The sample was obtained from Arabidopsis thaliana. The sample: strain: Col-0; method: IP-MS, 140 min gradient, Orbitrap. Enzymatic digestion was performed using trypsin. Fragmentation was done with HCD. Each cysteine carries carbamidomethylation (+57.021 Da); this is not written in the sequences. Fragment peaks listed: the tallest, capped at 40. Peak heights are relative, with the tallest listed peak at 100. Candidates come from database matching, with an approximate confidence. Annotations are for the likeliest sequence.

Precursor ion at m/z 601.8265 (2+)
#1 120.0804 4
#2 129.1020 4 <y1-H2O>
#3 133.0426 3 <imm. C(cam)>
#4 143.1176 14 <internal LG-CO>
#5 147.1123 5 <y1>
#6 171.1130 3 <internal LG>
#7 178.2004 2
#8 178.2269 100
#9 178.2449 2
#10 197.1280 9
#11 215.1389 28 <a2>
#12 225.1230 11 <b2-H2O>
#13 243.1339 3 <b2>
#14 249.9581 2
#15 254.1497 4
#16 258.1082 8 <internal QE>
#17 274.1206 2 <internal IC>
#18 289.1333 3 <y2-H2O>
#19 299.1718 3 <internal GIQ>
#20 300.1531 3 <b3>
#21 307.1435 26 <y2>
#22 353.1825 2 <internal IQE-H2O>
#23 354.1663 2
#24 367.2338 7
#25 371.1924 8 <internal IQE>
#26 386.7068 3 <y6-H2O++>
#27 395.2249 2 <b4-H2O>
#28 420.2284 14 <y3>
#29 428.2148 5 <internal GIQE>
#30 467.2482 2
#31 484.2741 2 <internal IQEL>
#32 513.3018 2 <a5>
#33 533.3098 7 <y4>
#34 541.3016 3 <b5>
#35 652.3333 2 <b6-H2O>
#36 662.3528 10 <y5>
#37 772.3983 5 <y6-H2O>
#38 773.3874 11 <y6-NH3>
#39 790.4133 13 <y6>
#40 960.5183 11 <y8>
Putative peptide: ELGIQELICK
Match probability: 99%
Mods: only the fixed ones | Monoisotopic mass: 1201.6377 Da | Precursor mass error: +0.7 ppm | Bonds covered: 8 of 9 | Order not shown by the fragments: E1-L2